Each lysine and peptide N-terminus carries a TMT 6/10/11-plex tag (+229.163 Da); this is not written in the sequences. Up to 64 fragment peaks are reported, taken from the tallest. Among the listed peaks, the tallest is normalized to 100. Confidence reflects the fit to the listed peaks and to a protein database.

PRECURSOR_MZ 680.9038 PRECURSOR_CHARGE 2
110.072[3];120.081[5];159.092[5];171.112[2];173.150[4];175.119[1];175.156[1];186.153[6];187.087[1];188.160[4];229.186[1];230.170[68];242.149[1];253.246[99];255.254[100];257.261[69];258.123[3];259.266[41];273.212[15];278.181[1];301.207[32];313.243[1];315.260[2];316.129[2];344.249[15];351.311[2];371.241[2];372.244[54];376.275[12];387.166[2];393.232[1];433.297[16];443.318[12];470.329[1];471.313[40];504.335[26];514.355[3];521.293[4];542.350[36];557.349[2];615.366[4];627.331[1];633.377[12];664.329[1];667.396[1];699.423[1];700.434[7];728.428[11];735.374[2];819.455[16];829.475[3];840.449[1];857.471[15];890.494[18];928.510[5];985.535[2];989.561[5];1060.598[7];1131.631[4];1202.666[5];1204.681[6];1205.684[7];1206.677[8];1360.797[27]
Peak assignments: 376.275 [y1] | 433.297 [y2] | 504.335 [y3] | 633.377 [y4] | 819.455 [y5] | 890.494 [y6] | 989.561 [y7] | 1060.598 [y8] | 301.207 [b1] | 372.244 [b2] | 471.313 [b3] | 542.350 [b4] | 728.428 [b5] | 857.471 [b6] | 928.510 [b7] | 985.535 [b8] | 615.366 [y4-H2O] | 273.212 [a1] | 344.249 [a2] | 443.318 [a3] | 514.355 [a4] | 700.434 [a5] | 829.475 [a6] | 1360.797 [parent] | 171.112 [int AV] | 242.149 [int AVA] | 258.123 [int AW] | 316.129 [int WE] | 387.166 [int AWE] | 159.092 [imm W] | 230.170 [cleaved tag]
Peptide matches:
1. AAVAWEAGK	0.99
Chemical formula: C57[13C]8H103N13[15N]2O16 | Precursor error: +1.0 ppm | Cleavages seen: 8 of 8 | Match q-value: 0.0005 | Order not shown by the fragments: none

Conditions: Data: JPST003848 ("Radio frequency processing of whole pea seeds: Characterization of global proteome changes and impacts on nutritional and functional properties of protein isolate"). The sample is from Lathyrus oleraceus subsp. oleraceus. The sample: material: seed protein isolate. enzyme=trypsin. The spectra were recorded on Q Exactive.